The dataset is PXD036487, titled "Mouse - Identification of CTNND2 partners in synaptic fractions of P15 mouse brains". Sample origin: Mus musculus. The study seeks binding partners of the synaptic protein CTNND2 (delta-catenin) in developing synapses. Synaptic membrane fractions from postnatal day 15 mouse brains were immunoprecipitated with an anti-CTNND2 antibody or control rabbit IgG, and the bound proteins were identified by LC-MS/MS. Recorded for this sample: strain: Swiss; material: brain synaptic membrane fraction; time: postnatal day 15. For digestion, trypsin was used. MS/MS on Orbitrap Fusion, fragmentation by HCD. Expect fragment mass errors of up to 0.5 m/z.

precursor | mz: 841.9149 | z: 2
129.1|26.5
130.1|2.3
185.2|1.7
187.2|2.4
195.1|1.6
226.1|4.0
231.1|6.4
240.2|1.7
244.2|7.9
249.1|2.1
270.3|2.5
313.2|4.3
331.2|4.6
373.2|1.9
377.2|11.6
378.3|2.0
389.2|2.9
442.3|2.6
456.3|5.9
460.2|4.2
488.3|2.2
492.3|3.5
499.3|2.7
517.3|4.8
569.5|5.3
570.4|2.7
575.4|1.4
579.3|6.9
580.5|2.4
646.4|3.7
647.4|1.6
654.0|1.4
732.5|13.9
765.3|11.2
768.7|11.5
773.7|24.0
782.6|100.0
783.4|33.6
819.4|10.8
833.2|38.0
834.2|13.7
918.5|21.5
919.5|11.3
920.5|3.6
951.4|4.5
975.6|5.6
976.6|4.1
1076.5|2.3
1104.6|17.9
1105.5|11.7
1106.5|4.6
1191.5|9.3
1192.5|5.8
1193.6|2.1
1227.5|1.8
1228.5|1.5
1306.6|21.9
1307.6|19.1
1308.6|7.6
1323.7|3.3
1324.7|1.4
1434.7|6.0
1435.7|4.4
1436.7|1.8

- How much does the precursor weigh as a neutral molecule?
  Evaluating 2 × (m/z − 1.00728) gives 1681.815 Da.

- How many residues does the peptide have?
  Length: 15 residues.

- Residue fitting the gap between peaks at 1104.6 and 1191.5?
  The separation is 86.9, consistent with serine (S) at residue mass 87.0.

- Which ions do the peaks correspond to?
  249.1: y2 +ET, 377.2: y3 +K, 492.3: y4 +D, 579.3: y5 +S, 765.3: y7 +GE, 951.4: y9 +SV, 270.3: b2 +RL, 456.3: b4 +GE, 569.5: b5 +L, 732.5: b6 +Y, 819.4: b7 +S, 918.5: b8 +V, 975.6: b9 +G, 488.3: b9^2, 1104.6: b10 +E, 1191.5: b11 +S, 1306.6: b12 +D, 1434.7: b13 +K, 782.6: b14^2 +E, 231.1: y2-H2O, 129.1: a1, 1076.5: a10, 833.2: precursor-H2O^2, 378.3: y3 isotope, 580.5: y5 isotope, 919.5: b8 isotope, 976.6: b9 isotope, 1105.5: b10 isotope, 1192.5: b11 isotope, 1307.6: b12 isotope, 1435.7: b13 isotope

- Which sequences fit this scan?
  RLGELYSVGESDKET
Probability: 99%
Lower-ranked matches: none close